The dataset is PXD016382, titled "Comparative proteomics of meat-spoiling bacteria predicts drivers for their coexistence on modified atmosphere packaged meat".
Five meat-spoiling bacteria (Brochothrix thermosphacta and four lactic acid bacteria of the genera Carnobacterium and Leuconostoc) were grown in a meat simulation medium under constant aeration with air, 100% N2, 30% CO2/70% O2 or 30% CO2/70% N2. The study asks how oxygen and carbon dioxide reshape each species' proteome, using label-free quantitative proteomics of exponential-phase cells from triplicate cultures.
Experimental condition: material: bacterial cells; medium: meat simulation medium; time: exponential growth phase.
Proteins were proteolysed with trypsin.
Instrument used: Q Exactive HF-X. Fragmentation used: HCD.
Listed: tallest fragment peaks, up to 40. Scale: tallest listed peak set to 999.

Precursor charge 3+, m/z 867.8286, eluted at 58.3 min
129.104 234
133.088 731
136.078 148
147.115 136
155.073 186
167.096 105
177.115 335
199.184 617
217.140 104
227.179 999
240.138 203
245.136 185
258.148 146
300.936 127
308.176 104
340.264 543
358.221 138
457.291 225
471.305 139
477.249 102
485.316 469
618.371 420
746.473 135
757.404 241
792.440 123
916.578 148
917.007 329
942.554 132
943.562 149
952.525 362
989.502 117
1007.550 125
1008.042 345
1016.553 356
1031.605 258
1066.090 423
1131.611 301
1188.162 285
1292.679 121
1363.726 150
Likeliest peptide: ILLMVQAGDATDKTIDAVKPFLNK
P(correct): 90%
Elemental formula: C117H197N29O35S | Theoretical neutral mass: 2600.4248 Da | Error: +15.1 ppm | Explained intensity: 66% | Protein's organism: Brochothrix thermosphacta | Order taken from the database: G8-I15, A17-V18, P20-N23
Fragment matches:
129.104 234 y1-H2O
133.088 731 ?
136.078 148 ?
147.115 136 y1
155.073 186 ?
167.096 105 ?
177.115 335 ?
199.184 617 a2
217.140 104 internal-LM-CO
227.179 999 b2
240.138 203 ?
245.136 185 internal-LM
258.148 146 ?
300.936 127 ?
308.176 104 ?
340.264 543 b3
358.221 138 internal-LLM
457.291 225 internal-LLMV
471.305 139 b4
477.249 102 ?
485.316 469 ?
618.371 420 y5
746.473 135 y6
757.404 241 ?
792.440 123 y22^3
916.578 148 y8
917.007 329 y17^2
942.554 132 ?
943.562 149 ?
952.525 362 y18^2
989.502 117 ?
1007.550 125 y19-H2O^2
1008.042 345 y19-NH3^2
1016.553 356 y19^2
1031.605 258 y9
1066.090 423 y20^2
1131.611 301 y21^2
1188.162 285 y22^2
1292.679 121 ?
1363.726 150 ?